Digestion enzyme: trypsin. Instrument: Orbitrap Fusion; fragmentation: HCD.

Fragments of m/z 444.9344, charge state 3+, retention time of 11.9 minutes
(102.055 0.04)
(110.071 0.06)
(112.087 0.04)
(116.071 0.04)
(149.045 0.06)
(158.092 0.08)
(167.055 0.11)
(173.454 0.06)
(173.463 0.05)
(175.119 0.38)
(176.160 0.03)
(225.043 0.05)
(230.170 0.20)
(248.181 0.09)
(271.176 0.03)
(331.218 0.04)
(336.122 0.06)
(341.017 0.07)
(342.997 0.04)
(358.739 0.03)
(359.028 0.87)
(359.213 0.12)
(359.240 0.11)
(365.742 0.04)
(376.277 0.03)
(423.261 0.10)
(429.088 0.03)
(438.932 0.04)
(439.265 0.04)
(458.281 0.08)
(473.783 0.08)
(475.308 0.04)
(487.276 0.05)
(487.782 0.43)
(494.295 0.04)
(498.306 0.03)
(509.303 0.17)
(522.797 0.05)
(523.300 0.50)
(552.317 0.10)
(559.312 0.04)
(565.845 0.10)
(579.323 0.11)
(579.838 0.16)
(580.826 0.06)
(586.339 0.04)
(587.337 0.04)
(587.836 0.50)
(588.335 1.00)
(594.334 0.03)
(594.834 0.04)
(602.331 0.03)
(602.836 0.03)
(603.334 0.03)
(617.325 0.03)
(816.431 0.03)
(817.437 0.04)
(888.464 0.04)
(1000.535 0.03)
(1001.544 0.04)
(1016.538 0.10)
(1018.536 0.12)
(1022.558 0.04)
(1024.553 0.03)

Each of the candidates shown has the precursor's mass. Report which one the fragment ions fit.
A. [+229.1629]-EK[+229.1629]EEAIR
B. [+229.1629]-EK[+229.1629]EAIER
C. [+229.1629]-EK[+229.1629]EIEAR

Choice A ([+229.1629]-EK[+229.1629]EEAIR).

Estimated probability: 98%
What each peak is: 523.300 (b5^2+); 487.782 (b4^2+); 175.119 (y1); 230.170 (tag ion); 579.838 (b6^2+); 359.213 (b1); 359.240 (y3); 423.261 (b3^2+); 158.092 (y1-NH3); 439.265 (parent-H2O^3+ iso1); 331.218 (a1); 438.932 (parent-H2O^3+); 102.055 (immonium E); 112.087 (immonium R-NH3); 617.325 (y5); 271.176 (y2-NH3); 358.739 (b2^2+)